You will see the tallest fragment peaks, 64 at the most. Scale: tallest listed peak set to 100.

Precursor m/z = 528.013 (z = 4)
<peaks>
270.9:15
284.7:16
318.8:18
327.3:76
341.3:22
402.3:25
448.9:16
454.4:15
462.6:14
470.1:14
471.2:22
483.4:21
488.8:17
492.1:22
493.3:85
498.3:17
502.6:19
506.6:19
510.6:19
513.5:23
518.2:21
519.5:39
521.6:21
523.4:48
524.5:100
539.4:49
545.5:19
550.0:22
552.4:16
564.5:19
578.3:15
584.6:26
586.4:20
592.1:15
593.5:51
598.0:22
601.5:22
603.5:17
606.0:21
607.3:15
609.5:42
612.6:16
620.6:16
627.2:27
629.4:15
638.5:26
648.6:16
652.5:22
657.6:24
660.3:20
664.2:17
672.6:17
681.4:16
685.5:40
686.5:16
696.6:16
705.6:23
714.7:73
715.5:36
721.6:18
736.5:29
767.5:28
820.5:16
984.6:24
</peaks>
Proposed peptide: KREGPIGGESDSEEVHNIR
Confidence: 99%
Competing matches: nothing close
Modified residues: none
Monoisotopic mass: 2108.0247 Da
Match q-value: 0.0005
Neutral mass: 2108.023 Da
Residues whose order the peaks leave open: K1-G4, G7-E9, D11-S12, N17-R19
Fragment ions: 284.7 = b5++ | 341.3 = b6++ | 402.3 = y3+ | 471.2 = b4+ | 506.6 = b10++ | 524.5 = b15+++ | 539.4 = y4+ | 550.0 = y9++ | 593.5 = y10++ | 607.3 = b12++ | 638.5 = y5+ | 681.4 = b6+ | 714.7 = y13++ | 736.5 = b14++ | 767.5 = y6+

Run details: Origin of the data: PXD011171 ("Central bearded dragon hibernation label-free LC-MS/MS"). The origin of the sample is Pogona vitticeps. Proteolysis: trypsin. Instrument of acquisition: Orbitrap Fusion Lumos. Fragment masses are of low resolution, good to about 0.5 m/z.